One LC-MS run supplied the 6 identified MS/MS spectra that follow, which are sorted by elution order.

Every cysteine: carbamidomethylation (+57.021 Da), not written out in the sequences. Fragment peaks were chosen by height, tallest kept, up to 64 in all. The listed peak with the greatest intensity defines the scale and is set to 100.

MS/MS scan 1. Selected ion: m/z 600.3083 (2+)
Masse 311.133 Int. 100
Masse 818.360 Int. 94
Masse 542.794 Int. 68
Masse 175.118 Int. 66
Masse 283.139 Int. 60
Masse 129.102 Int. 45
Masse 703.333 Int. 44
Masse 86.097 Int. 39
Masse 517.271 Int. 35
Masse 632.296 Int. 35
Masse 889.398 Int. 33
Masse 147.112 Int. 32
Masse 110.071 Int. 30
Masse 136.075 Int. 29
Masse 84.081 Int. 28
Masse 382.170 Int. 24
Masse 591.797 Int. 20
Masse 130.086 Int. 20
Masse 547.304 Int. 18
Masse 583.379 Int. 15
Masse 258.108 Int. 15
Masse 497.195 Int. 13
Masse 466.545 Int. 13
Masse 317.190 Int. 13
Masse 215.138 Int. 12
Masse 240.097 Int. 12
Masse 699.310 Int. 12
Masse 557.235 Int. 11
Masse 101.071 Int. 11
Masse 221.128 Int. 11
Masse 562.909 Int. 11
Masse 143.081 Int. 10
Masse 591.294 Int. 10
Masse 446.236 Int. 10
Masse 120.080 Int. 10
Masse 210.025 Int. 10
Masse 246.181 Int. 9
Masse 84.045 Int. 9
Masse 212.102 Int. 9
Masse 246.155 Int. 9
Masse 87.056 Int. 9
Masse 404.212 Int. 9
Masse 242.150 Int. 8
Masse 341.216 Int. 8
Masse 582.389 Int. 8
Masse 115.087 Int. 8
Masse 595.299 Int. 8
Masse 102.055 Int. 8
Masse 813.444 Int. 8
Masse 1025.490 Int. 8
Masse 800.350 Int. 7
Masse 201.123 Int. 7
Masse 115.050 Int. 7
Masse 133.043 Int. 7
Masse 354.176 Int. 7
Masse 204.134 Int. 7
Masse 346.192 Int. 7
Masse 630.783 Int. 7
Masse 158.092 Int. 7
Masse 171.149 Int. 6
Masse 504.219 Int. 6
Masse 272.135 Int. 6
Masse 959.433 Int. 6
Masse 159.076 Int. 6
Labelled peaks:
  175.118 y1 +R
  813.444 y7
  542.794 y9++ +RD
  272.135 b2 +DR
  1025.490 b9
  158.092 y1-NH3
  591.294 precursor-H2O++
  591.797 precursor-NH3++
  86.097 imm(L/I)
  87.056 imm(N)
Proposed sequence: DRDNPNSLIR 0.90
Theoretical neutral mass: 1198.6054 Da
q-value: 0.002
Precursor neutral mass: 1198.602 Da

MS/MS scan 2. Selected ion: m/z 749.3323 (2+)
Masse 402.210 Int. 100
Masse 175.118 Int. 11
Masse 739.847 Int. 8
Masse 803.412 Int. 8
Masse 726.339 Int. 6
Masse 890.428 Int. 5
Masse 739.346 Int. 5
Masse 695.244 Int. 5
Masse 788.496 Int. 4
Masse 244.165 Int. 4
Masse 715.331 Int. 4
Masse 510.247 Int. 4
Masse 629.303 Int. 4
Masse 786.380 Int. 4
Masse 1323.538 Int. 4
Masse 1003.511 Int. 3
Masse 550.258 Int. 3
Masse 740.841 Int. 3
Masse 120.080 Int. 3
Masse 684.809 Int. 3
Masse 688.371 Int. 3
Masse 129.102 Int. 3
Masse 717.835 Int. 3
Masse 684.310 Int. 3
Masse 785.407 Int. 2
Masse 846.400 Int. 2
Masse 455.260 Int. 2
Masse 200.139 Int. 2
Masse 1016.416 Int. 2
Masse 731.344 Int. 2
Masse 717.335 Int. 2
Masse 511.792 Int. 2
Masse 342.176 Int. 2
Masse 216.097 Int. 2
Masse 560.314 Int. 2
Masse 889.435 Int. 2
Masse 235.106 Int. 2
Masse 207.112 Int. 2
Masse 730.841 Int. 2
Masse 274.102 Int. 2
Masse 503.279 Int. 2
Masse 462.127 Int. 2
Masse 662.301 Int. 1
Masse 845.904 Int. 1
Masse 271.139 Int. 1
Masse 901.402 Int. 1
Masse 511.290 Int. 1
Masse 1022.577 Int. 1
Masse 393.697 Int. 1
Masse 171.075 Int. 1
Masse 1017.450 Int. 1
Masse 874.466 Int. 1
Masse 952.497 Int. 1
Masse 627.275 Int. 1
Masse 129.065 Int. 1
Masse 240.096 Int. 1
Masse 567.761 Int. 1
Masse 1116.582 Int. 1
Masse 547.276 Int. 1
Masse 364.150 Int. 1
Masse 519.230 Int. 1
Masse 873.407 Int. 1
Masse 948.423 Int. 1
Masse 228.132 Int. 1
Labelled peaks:
  175.118 y1 +R
  550.258 y4 +PYD
  803.412 y6 +PR
  402.210 y6++
  510.247 y8++ +TD
  567.761 y9++ +D
  235.106 b2 +SF
  364.150 b3 +E
  695.244 b6 +DTD
  1323.538 b11
  785.407 y6-H2O
  786.380 y6-NH3
  393.697 y6-NH3++
  901.402 y7-NH3
  207.112 a2
  629.303 internal PRPYD
  120.080 imm(F)
Proposed sequence: SFEDTDPRPYDR 0.95
Theoretical neutral mass: 1496.6532 Da
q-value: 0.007
Precursor neutral mass: 1496.650 Da

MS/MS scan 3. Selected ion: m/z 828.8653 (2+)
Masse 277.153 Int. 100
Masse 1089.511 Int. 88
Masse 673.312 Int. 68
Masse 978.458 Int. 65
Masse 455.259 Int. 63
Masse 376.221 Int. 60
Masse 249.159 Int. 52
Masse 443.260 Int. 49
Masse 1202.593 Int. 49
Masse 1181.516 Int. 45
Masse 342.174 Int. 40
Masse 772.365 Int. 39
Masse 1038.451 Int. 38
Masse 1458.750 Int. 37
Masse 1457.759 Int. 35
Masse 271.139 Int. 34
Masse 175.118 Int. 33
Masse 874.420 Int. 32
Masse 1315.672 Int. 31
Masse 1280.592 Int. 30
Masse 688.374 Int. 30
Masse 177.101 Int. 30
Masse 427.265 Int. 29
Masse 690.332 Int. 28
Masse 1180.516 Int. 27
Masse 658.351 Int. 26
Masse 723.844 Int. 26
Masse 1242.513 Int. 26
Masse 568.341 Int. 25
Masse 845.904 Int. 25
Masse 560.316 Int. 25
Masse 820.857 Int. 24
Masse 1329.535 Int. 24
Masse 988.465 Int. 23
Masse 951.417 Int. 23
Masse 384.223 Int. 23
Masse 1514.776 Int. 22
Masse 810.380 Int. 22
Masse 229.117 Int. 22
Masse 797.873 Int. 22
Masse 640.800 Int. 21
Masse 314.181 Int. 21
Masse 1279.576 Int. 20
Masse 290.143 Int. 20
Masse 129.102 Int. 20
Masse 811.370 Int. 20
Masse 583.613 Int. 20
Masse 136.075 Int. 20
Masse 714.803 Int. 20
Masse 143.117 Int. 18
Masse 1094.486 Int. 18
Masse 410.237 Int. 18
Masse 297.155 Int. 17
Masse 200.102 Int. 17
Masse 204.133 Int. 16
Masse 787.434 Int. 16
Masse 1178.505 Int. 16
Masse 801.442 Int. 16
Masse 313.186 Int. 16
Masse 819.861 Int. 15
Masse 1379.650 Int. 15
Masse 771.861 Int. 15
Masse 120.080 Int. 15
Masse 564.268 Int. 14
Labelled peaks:
  175.118 y1 +R
  290.143 y2 +D
  951.417 y8
  1038.451 y9 +S
  1242.513 y11 +GM[Oxidation]
  1329.535 y12 +S
  714.803 y13++ +V
  229.117 b2 +LD
  1178.505 y11-CH4SO
  819.861 precursor-H2O++
Proposed sequence: LDVSGM[Oxidation]SGNTM[Oxidation]EIDR 0.90
Theoretical neutral mass: 1655.7131 Da
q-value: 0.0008
Precursor neutral mass: 1655.716 Da

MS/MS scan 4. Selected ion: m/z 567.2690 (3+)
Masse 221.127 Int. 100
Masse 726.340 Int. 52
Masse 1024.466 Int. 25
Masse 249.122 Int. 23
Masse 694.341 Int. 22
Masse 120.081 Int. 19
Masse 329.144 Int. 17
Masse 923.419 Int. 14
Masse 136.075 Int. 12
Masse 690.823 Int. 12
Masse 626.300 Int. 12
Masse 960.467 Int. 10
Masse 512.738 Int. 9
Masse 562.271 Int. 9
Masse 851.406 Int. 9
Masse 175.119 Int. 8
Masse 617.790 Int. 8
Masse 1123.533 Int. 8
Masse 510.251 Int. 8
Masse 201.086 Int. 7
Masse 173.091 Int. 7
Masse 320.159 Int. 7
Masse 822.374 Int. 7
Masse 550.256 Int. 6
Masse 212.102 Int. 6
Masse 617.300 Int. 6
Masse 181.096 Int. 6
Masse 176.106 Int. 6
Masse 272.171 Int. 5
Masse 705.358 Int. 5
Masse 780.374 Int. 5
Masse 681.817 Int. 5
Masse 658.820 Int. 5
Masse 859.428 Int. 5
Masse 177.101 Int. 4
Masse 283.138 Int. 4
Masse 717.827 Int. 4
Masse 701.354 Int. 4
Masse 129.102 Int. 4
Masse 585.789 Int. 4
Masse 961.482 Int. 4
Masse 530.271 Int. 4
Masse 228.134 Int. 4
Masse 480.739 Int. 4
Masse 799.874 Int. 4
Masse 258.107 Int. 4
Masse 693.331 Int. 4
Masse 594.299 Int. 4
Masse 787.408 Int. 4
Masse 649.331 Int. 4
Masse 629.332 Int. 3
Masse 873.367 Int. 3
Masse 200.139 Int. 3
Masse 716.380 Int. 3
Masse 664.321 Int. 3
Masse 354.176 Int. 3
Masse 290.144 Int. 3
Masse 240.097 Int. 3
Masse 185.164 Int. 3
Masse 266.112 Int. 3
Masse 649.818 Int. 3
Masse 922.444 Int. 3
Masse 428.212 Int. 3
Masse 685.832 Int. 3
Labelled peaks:
  175.119 y1 +R
  693.331 y5
  822.374 y6 +E
  923.419 y7 +T
  1024.466 y8 +T
  512.738 y8++
  1123.533 y9 +V
  562.271 y9++
  626.300 y10++ +Q
  690.823 y11++ +E
  726.340 y12++ +A
  799.874 y13++ +F
  249.122 b2 +TF
  320.159 b3 +A
  629.332 y5-CH4SO
  859.428 y7-CH4SO
  960.467 y8-CH4SO
  480.739 y8-CH4SO++
  530.271 y9-CH4SO++
  594.299 y10-CH4SO++
  617.300 y10-H2O++
  617.790 y10-NH3++
  658.820 y11-CH4SO++
  681.817 y11-H2O++
  694.341 y12-CH4SO++
  717.827 y12-NH3++
  221.127 a2
  173.091 internal AE-CO
  200.139 internal QV-CO
  201.086 internal AE
  228.134 internal QV
  240.097 internal EQ-H2O
  258.107 internal EQ
  329.144 internal AEQ
  428.212 internal AEQV
  120.081 imm(F)
Proposed sequence: TFAEQVTTEEM[Oxidation]NKR 0.99
Theoretical neutral mass: 1698.7883 Da
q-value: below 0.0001
Precursor neutral mass: 1698.785 Da
Probable co-eluting peptide: NPAAMVEVM[Oxidation]R, charge 2, m/z 567.28; its peaks: b2 212.102, b3 283.138, b4 354.176, y5 649.331, y6 780.374, y7 851.406, y8 922.444

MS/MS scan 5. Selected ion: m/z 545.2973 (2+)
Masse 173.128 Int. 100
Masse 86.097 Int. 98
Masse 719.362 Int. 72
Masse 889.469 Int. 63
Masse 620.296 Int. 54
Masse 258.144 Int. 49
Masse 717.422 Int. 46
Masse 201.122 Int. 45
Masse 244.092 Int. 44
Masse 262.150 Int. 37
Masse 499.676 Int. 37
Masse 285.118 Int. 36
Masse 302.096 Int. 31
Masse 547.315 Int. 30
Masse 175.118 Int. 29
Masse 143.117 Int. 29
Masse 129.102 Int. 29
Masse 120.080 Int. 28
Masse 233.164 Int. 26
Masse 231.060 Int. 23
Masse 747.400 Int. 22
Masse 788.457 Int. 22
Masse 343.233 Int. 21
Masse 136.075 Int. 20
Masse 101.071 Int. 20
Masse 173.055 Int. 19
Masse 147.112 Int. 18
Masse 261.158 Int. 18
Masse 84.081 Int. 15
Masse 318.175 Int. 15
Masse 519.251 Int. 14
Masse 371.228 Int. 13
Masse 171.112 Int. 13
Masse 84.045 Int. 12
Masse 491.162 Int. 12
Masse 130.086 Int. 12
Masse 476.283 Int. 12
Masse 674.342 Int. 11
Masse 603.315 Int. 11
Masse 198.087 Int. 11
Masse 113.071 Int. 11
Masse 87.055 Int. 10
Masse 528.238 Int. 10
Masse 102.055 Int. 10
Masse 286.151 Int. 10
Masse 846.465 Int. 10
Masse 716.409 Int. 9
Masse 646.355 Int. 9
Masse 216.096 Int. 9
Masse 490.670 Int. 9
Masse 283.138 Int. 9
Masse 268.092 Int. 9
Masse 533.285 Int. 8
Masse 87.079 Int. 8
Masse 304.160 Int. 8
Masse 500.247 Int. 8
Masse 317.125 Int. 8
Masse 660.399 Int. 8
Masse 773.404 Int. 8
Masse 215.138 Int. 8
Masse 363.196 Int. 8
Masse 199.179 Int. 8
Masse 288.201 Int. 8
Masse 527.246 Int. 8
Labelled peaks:
  175.118 y1 +R
  262.150 y2 +S
  519.251 y5 +AAD
  620.296 y6 +T
  719.362 y7 +V
  889.469 y9 +GI
  201.122 b2 +SI
  258.144 b3 +G
  371.228 b4 +I
  173.128 a2
  343.233 a4
  143.117 internal IG-CO
  171.112 internal IG
  86.097 imm(L/I)
Proposed sequence: SIGIVTAADSR 0.99
Theoretical neutral mass: 1088.5826 Da
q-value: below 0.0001
Precursor neutral mass: 1088.580 Da

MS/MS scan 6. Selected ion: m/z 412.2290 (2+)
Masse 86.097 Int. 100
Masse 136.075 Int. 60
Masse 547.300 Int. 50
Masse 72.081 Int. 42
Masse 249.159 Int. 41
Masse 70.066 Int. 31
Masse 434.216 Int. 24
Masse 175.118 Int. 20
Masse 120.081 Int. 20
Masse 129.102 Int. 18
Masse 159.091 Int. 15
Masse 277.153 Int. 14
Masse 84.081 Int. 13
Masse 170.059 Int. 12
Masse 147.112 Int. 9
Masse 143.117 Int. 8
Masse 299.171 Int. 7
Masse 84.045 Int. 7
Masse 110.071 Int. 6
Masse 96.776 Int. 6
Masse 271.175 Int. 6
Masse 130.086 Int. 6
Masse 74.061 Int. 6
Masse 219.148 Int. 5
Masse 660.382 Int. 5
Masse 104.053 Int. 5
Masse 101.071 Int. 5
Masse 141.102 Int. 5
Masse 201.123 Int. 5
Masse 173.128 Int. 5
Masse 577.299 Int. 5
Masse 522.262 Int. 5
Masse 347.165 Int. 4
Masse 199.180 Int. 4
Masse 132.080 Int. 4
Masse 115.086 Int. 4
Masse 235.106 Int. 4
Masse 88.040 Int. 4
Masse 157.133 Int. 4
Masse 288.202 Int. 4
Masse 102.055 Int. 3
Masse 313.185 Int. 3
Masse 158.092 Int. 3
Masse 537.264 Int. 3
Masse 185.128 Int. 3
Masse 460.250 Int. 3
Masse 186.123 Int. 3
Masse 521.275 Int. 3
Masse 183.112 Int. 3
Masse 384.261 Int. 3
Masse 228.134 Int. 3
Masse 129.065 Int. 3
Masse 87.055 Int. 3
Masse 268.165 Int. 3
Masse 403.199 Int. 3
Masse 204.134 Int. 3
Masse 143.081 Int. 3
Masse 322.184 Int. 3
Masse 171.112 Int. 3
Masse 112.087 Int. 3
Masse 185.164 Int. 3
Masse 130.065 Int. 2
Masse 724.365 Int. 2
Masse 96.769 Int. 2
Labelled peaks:
  175.118 y1 +R
  434.216 y4 +GMA
  547.300 y5 +L
  660.382 y6 +L
  277.153 b2 +YL
  158.092 y1-NH3
  322.184 y6-NH3++
  249.159 a2
  143.117 internal LG-CO
  171.112 internal LG
  86.097 imm(L/I)
  104.053 imm(M)
  112.087 imm(R-NH3)
  136.075 imm(Y)
Proposed sequence: YLLGMAR 0.95
Theoretical neutral mass: 822.4422 Da
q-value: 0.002
Precursor neutral mass: 822.443 Da

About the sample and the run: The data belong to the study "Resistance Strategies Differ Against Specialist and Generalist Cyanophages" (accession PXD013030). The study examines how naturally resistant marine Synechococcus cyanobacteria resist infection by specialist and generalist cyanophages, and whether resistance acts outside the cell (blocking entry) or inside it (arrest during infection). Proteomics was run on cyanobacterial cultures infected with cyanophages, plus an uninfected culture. Sample conditions: organism: Synechococcus; treatment: cyanophage infection. For digestion, trypsin was used. Data were collected with HCD fragmentation on Q Exactive.